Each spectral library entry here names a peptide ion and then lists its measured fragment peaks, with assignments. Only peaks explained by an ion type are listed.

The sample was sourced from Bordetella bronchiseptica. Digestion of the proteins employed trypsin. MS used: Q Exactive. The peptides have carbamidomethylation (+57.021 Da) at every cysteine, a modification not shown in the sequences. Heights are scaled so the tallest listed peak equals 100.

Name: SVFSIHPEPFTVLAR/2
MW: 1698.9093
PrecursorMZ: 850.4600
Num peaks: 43
110.071 49 imm H
120.081 18 imm F
159.113 16 a2+
175.119 12 y1+
187.107 24 b2+
199.107 2 internal-PE-CO
201.123 2 internal-SI
207.112 2 internal-FS-CO
217.097 3 internal-FS-H2O
223.155 3 internal-IH-CO
227.102 5 internal-PE
235.108 5 internal-FS
235.118 4 internal-HP
246.155 2 y2+
251.150 4 internal-IH
316.165 2 b3-H2O+
334.175 12 b3+
338.182 4 internal-SIH
359.240 3 y3+
402.241 3 y7++
403.197 28 b4-H2O+
421.207 15 b4+
485.250 3 internal-FSIH
515.291 2 y9++
516.281 9 b5-H2O+
559.356 2 y5+
574.814 9 y10-H2O++
583.818 11 y10++
643.355 8 a6+
653.336 5 b6-H2O+
671.349 11 b6+
683.876 2 y12++
757.411 2 y13++
786.451 2 y7-NH3+
803.475 26 y7+
932.518 6 y8+
1011.557 2 y9-H2O+
1012.551 3 y9-NH3+
1029.571 100 y9+
1149.612 2 y10-NH3+
1166.630 25 y10+
1279.713 2 y11+
1366.746 4 y12+
Confidence in the match: firm

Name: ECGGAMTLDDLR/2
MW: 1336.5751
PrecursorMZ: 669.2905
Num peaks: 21
102.055 21 a1+
104.053 21 imm M
133.043 10 imm C(cam)
158.093 13 y1-NH3+
175.119 64 y1+
186.087 16 internal-GGA
272.069 21 b2-H2O+
275.078 10 internal-CGG
288.203 100 y2+
290.079 13 b2+
329.091 32 b3-H2O+
386.111 56 b4-H2O+
403.229 20 y3+
457.149 21 b5-H2O+
518.256 12 y4+
631.339 22 y5+
732.388 53 y6+
863.422 44 y7+
934.468 13 y8+
991.486 20 y9+
1048.507 55 y10+
Confidence in the match: good

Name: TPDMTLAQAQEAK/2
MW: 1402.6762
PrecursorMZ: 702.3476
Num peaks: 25
101.071 33 imm Q
102.055 32 imm E
104.054 56 imm M
129.103 100 y1-H2O+
130.087 39 y1-NH3+
147.113 45 y1+
171.113 83 a2+
199.107 44 b2+
218.149 39 y2+
314.134 89 b3+
329.145 23 internal-AQE
329.182 23 y3-H2O+
330.112 18 internal-DMT-H2O
344.127 29 internal-PDM
348.122 17 internal-DMT
427.162 24 b4-H2O+
445.176 31 b4+
475.250 26 y4+
546.287 31 y5+
674.344 23 y6+
745.384 54 y7+
858.467 35 y8+
959.515 49 y9+
1090.555 24 y10+
1205.576 27 y11+
Confidence in the match: firm